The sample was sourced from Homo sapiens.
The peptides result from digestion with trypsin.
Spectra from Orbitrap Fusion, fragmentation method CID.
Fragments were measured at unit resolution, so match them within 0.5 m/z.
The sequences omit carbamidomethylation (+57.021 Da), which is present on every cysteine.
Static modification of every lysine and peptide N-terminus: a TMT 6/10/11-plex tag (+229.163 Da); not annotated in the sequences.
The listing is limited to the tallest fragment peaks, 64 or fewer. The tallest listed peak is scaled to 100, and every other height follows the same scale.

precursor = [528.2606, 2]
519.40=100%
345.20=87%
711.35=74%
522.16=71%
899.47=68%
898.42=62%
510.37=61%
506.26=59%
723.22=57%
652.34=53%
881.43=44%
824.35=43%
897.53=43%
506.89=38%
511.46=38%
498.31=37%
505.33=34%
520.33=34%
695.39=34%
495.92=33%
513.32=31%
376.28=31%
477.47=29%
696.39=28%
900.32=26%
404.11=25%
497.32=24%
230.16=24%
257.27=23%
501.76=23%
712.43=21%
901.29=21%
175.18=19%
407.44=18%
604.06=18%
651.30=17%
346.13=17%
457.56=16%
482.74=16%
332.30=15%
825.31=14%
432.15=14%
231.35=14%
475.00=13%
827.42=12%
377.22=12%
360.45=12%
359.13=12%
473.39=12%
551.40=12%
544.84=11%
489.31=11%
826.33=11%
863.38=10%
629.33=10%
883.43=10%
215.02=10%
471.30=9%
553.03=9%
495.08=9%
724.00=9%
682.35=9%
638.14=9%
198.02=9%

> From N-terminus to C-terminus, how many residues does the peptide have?
Residue count: 7.

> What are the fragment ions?
175.18	y1
404.11	y4
551.40	y5
711.35	y6
345.20	b1
505.33	b2
652.34	b3
723.22	b4
824.35	b5
881.43	b6
863.38	b6-H2O
519.40	prec-H2O++
712.43	y6 isotope
825.31	b5 isotope

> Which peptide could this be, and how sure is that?
DCFATGR
How sure: very strong